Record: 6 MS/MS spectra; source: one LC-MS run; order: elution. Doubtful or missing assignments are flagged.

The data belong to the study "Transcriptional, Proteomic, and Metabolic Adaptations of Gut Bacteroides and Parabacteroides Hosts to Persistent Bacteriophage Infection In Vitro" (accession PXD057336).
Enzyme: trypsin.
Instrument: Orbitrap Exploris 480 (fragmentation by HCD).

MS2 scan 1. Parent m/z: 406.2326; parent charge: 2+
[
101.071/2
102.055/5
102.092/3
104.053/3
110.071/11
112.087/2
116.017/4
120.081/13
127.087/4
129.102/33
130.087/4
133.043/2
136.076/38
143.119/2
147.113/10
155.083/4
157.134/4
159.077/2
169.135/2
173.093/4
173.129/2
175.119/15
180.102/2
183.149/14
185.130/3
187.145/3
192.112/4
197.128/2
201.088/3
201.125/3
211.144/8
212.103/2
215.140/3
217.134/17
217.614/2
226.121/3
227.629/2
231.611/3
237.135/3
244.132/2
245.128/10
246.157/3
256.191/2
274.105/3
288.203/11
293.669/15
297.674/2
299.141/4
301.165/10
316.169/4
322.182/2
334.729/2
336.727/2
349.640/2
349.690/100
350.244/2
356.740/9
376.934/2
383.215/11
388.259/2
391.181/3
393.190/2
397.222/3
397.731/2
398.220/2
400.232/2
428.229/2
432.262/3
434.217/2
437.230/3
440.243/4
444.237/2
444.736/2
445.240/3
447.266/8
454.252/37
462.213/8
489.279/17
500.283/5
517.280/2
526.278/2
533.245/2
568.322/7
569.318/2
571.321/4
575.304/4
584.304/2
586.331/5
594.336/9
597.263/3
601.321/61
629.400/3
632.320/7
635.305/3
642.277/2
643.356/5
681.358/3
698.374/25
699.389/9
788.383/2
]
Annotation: 110.071 is H immonium, 112.087 is R-NH3 immonium, 120.081 is F immonium, 175.119 is y1, 183.149 is a2, 211.144 is b2, 217.134 is internal-PF-CO, 227.629 is y4(2+), 245.128 is internal-PF, 246.157 is y2, 301.165 is y5(2+), 349.690 is y6(2+), 383.215 is y3, 437.230 is y4-NH3, 454.252 is y4, 601.321 is y5, 698.374 is y6
Putative peptide: LPFAHAR, almost certain
Calculated monoisotopic mass: 810.4501 Da; Bond coverage: 6 of 6; Residues the ladder does not order: none

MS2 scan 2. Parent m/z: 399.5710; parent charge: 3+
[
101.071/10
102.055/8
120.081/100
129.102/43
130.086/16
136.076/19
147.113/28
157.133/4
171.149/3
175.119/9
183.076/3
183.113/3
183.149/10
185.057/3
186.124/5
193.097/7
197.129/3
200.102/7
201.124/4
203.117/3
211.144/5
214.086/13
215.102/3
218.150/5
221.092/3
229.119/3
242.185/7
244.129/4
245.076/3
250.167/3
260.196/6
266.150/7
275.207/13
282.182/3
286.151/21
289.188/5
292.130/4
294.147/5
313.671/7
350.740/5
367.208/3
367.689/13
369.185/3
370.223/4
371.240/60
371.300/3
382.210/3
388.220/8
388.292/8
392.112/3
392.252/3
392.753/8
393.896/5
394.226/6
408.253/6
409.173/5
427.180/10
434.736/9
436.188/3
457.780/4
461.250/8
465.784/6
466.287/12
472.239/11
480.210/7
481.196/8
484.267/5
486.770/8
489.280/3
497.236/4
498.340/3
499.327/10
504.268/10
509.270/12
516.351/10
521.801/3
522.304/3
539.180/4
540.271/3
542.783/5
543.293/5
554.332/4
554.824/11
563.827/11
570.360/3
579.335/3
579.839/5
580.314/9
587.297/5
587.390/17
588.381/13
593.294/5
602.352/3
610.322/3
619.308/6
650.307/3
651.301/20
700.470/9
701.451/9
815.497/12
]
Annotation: 101.071 is Q immonium, 129.102 is y1-H2O, 130.086 is y1-NH3, 147.113 is y1, 183.076 is b2-NH3, 200.102 is b2, 250.167 is y4-NH3(2+), 275.207 is y2, 350.740 is y6(2+), 382.210 is b4, 388.292 is y3, 393.896 is precursor-NH3(3+), 408.253 is y7(2+), 457.780 is y8(2+), 480.210 is b5-NH3, 497.236 is b5, 498.340 is y4-H2O, 499.327 is y4-NH3, 516.351 is y4, 554.332 is y10-H2O(2+), 554.824 is y10-NH3(2+), 570.360 is y5-NH3, 587.390 is y5, 593.294 is b6-NH3, 610.322 is b6, 700.470 is y6, 815.497 is y7
Putative peptide: AQT(-h2o)VDLAQIKK, highly likely
Calculated monoisotopic mass: 1195.6925 Da; Bond coverage: 9 of 10; Residues the ladder does not order: A1-Q2

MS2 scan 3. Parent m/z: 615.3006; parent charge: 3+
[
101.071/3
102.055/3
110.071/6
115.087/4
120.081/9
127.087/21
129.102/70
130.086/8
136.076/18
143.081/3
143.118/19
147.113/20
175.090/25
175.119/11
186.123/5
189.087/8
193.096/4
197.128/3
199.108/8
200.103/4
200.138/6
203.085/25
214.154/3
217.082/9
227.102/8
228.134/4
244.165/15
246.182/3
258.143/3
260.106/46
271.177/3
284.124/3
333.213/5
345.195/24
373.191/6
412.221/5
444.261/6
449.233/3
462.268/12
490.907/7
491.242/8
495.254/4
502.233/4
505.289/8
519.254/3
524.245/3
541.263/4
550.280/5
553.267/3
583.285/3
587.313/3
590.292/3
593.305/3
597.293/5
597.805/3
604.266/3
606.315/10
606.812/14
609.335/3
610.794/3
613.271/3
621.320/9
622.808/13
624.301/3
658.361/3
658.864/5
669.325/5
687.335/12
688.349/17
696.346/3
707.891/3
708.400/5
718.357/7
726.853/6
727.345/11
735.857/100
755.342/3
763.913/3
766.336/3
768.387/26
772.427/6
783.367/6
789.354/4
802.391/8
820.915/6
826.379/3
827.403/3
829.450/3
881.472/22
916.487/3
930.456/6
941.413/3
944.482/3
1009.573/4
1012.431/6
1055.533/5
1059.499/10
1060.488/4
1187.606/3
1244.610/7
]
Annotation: 101.071 is Q immonium, 102.055 is E immonium, 129.102 is y1-H2O, 130.086 is y1-NH3, 147.113 is y1, 175.090 is a2, 203.085 is b2, 246.182 is y2, 260.106 is b3, 284.124 is internal-PEG, 333.213 is y3, 345.195 is a4, 373.191 is b4, 412.221 is internal-PEGK, 541.263 is internal-PEGKE, 622.808 is y11(2+), 669.325 is internal-PEGKEQ, 687.335 is y12(2+), 688.349 is y6, 726.853 is y13-H2O(2+), 727.345 is y13-NH3(2+), 735.857 is y13(2+), 802.391 is y7, 820.915 is y15(2+), 930.456 is y8, 1059.499 is y9, 1244.610 is y11
Putative peptide: AMGLPEGKEQNPEESVK as its M+1 isotope, about even; alternatively AMGIPEGKEQNPEESVK as its M+1 isotope, about even
Mass alone cannot separate the I and L versions.

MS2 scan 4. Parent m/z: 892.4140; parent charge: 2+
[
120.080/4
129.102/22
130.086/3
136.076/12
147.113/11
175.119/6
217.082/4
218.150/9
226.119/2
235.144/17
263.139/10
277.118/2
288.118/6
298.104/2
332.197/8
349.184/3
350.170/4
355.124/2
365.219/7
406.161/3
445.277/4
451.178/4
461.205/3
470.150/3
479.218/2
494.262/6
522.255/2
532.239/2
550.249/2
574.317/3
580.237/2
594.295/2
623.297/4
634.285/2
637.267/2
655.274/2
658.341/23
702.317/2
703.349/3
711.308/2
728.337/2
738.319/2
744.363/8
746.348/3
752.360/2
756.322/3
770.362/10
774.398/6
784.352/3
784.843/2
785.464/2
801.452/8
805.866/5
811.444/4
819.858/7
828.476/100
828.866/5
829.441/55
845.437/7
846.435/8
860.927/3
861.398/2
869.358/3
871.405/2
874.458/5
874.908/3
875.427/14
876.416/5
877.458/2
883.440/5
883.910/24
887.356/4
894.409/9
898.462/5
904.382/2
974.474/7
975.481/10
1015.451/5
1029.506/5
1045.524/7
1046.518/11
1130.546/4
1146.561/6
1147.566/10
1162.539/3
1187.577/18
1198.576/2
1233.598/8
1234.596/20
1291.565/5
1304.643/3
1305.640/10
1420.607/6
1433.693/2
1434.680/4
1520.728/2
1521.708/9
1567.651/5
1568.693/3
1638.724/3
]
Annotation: nothing assigned
Putative peptide: unidentified

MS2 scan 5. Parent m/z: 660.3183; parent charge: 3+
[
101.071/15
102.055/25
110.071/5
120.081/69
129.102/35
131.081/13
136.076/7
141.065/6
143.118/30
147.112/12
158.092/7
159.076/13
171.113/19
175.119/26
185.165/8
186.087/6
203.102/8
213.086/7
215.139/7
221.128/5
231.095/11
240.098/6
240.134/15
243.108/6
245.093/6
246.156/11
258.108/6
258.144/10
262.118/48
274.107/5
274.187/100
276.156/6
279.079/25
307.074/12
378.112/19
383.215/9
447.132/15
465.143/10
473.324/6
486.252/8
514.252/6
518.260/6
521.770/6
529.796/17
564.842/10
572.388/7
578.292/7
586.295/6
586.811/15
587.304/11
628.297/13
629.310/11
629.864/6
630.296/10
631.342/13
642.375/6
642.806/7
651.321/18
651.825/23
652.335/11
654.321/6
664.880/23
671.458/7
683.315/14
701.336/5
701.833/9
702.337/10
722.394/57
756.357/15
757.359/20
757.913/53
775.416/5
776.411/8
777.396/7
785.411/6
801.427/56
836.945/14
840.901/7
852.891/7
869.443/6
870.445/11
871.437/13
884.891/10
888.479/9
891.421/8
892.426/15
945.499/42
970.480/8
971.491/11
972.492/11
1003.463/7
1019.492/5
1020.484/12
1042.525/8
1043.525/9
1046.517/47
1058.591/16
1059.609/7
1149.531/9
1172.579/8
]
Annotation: 102.055 is E immonium, 129.102 is y1-H2O, 136.076 is Y immonium, 147.112 is y1, 258.108 is internal-ADA, 279.079 is a2, 307.074 is b2, 378.112 is b3, 447.132 is b4-H2O, 465.143 is b4, 473.324 is y4, 486.252 is internal-EEKV, 564.842 is y10(2+), 572.388 is y5, 654.321 is precursor-H2O(3+), 664.880 is y12(2+), 671.458 is y6, 722.394 is y13(2+), 757.913 is y14(2+), 801.427 is y15(2+), 836.945 is y16(2+)
Putative peptide: C(pyrocam)YASADAEAEEKVVAVRK, more likely than not

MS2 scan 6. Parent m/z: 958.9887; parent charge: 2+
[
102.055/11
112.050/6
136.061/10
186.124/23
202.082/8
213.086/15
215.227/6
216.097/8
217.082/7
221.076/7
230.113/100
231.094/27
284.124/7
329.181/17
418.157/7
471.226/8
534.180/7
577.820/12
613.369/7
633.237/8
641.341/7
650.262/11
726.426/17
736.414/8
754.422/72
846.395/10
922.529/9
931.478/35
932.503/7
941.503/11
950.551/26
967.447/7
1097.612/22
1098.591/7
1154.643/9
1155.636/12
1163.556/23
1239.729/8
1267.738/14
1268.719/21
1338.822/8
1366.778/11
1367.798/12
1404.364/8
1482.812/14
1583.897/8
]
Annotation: 102.055 is a1, 221.076 is y2, 418.157 is y4-H2O, 471.226 is b4, 577.820 is b11(2+), 613.369 is internal-PVFGIV, 633.237 is y6-NH3, 641.341 is b6, 650.262 is y6, 726.426 is a7, 736.414 is b7-H2O, 754.422 is b7, 950.551 is b9, 967.447 is y9, 1097.612 is b10, 1154.643 is b11, 1155.636 is b11 13C, 1163.556 is y11, 1239.729 is a12, 1267.738 is b12, 1366.778 is b13
Putative peptide: EANRLGIPVFGIVDTNSD, almost certain
Calculated monoisotopic mass: 1915.9640 Da; Bond coverage: 9 of 17; Residues the ladder does not order: E1-R4, L5-G6, P8-V9, D14-N16, S17-D18